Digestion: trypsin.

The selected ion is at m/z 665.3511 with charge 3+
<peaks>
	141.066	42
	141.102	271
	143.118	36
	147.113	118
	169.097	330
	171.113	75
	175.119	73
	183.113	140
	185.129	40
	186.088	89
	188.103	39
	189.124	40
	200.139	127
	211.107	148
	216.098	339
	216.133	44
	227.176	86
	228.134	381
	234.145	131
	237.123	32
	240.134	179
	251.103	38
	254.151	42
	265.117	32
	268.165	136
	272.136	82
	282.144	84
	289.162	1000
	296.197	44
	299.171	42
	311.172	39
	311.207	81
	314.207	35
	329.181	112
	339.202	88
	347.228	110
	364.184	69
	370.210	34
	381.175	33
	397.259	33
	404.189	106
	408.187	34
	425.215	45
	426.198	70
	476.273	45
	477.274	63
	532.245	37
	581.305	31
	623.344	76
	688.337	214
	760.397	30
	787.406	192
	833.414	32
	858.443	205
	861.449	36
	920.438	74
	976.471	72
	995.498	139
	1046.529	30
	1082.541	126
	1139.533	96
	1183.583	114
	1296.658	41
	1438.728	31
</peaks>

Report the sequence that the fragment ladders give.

Since the precursor at m/z 665.3511 has charge 3+, its neutral mass is 1993.031 Da.

Here is the y series, read from the C-terminus and starting from water plus a proton (19.018):
y1 175.119: +156.101 = R
y2 289.162: +114.043 = N
y3 404.189: +115.027 = maybe D
y4 532.245: +128.056 = Q
y 688.337: +156.092 = a gap that could be R, or G + V
y 787.406: +99.069 = V
y 858.443: +71.037 = A
y 995.498: +137.055 = H
y 1082.541: +87.043 = S
y 1183.583: +101.042 = T
y 1296.658: +113.075 = L/I
y 1438.728: +142.070 = maybe A + A
MH+ exceeds the last y ion by 555.31, corresponding to a gap of unknown composition

b ions: N-terminus first, starting mass one proton (1.007):
b2 228.134: +227.127 = a gap that could be A + R, or L/I + N, or Q + V
b3 329.181: +101.047 = T

Given the precursor mass, the b ion at 329.181 and the y ion at 1438.728 break bonds that are 227.14 apart: a gap that could be A + R, or L/I + N, or Q + V

What the steps support is (227.127 Da)T(227.14 Da)(142.070 Da)LTSHAV(156.092 Da)Q(115.027 Da)NR; they leave the rest open. L = Leu or Ile.

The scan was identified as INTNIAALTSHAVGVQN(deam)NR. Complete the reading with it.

227.127 Da is IN, whose residues add up to 227.127.
227.14 Da is NI, whose residues add up to 227.127.
142.070 Da is AA, whose residues add up to 142.074.
156.092 Da is GV, whose residues add up to 156.090.
115.027 Da is N(deam), whose residues add up to 115.027.
Total: 1993.034 Da calculated, 1993.031 Da from the precursor.

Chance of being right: 99%
Fragment matches:
mz,ion
143.118,int AV-CO
171.113,int AV
175.119,y1
185.129,int IA
188.103,int NT-CO
200.139,a2
211.107,b2-NH3
216.098,int NT
228.134,b2
272.136,y2-NH3
289.162,y2
299.171,int NIA
311.172,b3-H2O
329.181,b3
370.210,int NIAA
404.189,y3
425.215,b4-H2O
426.198,b4-NH3
532.245,y4
688.337,y6
787.406,y7
858.443,y8
995.498,y9
1082.541,y10
1183.583,y11
1296.658,y12
1438.728,y14